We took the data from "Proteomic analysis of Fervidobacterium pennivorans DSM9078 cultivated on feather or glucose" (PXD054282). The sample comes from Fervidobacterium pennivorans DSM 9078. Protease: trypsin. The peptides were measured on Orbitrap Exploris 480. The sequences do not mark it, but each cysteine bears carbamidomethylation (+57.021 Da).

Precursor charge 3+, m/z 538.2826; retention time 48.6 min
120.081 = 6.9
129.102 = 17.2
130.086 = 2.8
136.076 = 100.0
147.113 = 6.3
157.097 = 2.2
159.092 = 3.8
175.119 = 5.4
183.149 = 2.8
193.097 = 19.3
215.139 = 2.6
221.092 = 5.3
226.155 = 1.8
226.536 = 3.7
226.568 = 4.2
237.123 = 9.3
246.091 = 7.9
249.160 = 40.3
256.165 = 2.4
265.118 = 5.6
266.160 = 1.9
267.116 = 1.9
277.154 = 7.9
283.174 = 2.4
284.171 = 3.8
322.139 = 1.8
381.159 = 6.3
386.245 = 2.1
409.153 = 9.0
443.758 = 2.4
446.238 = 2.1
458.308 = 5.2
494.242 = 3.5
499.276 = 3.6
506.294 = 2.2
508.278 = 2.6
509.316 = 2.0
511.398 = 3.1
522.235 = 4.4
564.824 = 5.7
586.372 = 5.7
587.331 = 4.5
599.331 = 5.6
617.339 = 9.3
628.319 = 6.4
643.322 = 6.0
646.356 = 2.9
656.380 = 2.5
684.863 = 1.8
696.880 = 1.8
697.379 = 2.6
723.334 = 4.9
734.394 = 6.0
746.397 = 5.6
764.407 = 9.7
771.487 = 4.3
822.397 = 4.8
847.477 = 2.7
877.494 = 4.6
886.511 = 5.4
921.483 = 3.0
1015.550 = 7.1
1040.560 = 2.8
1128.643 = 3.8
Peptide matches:
- GYTYIEDGKQGILR | very high, 99%
Molecular formula: C72H113N19O23
Theoretical neutral mass: 1611.8257 Da
Precursor error: +0.2 ppm
Protein match: Small ribosomal subunit protein uS8 (rpsH, H9UD83)
Species: Fervidobacterium pennivorans
Neutral mass: 1611.826 Da
Stretches of unproven order: G1-Y2, G8-K9, G11-L13
Fragment annotation:
Imm-Y 136.08
y(1) 175.12
a(2) 193.10
b(2) 221.09
YT-CO internal 237.12
YI-CO internal 249.16
YT internal 265.12
YI internal 277.15
b(3) 322.14
y(7)++ 386.25
y(8)++ 443.76
y(4) 458.31
y(9)-H2O++ 499.28
y(9)++ 508.28
y(10)++ 564.82
y(5) 586.37
y(11)++ 646.36
y(12)++ 696.88
y(12)++ 13C 697.38
y(7) 771.49
y(8) 886.51
y(9) 1015.55
y(10) 1128.64